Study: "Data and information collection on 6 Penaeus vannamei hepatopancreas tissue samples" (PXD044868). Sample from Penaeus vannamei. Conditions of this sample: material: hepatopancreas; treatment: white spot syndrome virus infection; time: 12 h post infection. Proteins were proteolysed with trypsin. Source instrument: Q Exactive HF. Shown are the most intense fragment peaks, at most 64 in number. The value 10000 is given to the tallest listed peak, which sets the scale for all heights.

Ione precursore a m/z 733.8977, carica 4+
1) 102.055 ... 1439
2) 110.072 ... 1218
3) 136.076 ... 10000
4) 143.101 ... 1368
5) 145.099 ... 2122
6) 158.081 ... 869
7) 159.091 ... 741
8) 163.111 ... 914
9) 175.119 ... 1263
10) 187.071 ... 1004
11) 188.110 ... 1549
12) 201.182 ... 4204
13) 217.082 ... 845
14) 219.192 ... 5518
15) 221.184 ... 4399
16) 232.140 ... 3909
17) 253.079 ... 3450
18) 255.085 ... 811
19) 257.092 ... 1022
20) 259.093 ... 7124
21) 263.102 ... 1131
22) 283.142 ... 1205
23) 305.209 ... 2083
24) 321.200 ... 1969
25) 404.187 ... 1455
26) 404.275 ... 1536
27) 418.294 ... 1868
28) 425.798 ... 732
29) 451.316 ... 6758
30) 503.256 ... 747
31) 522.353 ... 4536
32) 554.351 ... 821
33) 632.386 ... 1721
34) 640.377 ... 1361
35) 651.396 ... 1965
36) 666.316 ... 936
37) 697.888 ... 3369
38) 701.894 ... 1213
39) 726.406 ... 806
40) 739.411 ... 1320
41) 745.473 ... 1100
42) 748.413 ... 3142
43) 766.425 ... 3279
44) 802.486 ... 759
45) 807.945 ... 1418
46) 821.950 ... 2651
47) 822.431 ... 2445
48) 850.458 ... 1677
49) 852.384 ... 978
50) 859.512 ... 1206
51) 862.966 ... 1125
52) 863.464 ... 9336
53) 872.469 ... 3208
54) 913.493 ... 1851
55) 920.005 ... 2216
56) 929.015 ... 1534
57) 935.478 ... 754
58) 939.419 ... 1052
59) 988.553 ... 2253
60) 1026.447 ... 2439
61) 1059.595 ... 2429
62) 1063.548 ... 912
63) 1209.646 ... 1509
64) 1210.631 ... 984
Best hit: (itraq8)-LK(itraq8)QEGDDTFTLYFDEAK(itraq8) 99%
Molecular formula: C112[13C]21H206N29[15N]3O41 | Precursor error: -0.6 ppm | Share of listed intensity explained: 45% | Bonds covered: 14 of 16 | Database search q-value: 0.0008 | Measured neutral mass: 2931.562 Da | Stretches of unproven order: Q3-E4, G5-D6
Peak annotations:
ion	m/z
y1	451.316
y2	522.353
y3	651.396
y4	766.425
y5	913.493
b1	418.294
b2++	425.798
b4++	554.351
b6++	640.377
b7++	697.888
b8++	748.413
b9++	821.950
b10++	872.469
b11++	929.015
b8-H2O++	739.411
b10-H2O++	863.464
b11-H2O++	920.005
int(EG)	187.071
int(DT)	217.082
int(FD)	263.102
imm(E)	102.055
imm(Y)	136.076